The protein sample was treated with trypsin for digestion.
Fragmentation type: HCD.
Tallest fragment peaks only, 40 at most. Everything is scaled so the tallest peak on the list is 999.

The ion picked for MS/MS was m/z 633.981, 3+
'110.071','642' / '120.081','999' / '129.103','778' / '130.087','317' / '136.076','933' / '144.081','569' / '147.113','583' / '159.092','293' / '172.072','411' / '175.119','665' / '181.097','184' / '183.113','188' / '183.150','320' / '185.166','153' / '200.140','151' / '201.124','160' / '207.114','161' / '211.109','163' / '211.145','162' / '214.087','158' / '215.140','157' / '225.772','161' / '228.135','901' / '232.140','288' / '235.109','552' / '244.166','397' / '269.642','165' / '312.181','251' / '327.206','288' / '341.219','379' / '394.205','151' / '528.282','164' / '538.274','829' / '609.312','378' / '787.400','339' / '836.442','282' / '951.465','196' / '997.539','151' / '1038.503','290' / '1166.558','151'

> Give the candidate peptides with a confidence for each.
#1 LNVLFM[+15.9949]QSDGGLAPEHR (secure)

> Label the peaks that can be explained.
110.071 immonium H; 120.081 immonium F; 175.119 y1; 200.140 a2; 211.109 b2-NH3; 228.135 b2; 269.642 y4^2+; 312.181 y2; 327.206 b3; 538.274 y4; 609.312 y5; 836.442 y8; 951.465 y9; 1038.503 y10; 1166.558 y11

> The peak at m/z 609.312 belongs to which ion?
That peak, m/z 609.312, is y5: the last 5 residues (APEHR), charge 1+.